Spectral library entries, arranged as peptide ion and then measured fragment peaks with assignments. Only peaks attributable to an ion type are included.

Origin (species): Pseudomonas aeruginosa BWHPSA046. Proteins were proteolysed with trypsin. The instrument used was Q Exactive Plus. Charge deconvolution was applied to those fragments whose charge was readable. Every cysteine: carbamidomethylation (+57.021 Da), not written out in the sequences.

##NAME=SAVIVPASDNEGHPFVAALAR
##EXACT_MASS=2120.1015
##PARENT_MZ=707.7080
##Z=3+
m/z intensité attribution
159.077 58 b2
175.119 26 y1
185.165 57 int. VI-CO
213.160 50 int. VI
240.136 14 b3-H2O
258.145 281 b3
343.234 42 a4
353.218 21 b4-H2O
371.158 16 int. PASD
371.229 152 b4
442.302 12 a5
470.299 34 b5
501.313 32 y5
600.384 19 y6
614.245 11 int. PASDNE
817.408 23 y16-H2O^2
844.505 370 y8
867.441 11 y17-NH3^2
981.560 35 y9
1038.583 81 y10
1281.674 58 y12
1396.702 20 y13
1483.729 135 y14
1554.763 62 y15
1634.793 97 y16-NH3
1651.818 1000 y16
1750.888 172 y17
1863.974 25 y18
Est. probability: 99%

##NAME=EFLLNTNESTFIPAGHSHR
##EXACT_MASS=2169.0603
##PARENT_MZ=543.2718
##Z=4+
m/z intensité attribution
175.119 84 y1
249.123 122 a2
259.108 37 b2-H2O
277.119 51 b2
372.189 85 b3-H2O
390.203 26 b3
399.211 31 y3
485.276 23 b4-H2O
511.272 26 y9^2
561.792 28 y10^2
593.292 51 y5
605.307 35 y11^2
664.333 85 y6
761.380 1000 y7
874.464 68 y8
Est. probability: 99%

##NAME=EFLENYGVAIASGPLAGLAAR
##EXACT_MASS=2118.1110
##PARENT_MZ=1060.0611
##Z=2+
m/z intensité attribution
175.120 161 y1
277.118 122 b2
317.195 110 y3
372.189 160 b3-H2O
825.495 231 y9
912.522 521 y10
983.562 960 y11
1096.654 414 y12
1167.687 1000 y13
1266.741 264 y14
1323.770 897 y15
1486.851 144 y16
1600.849 198 y17
Est. probability: 99%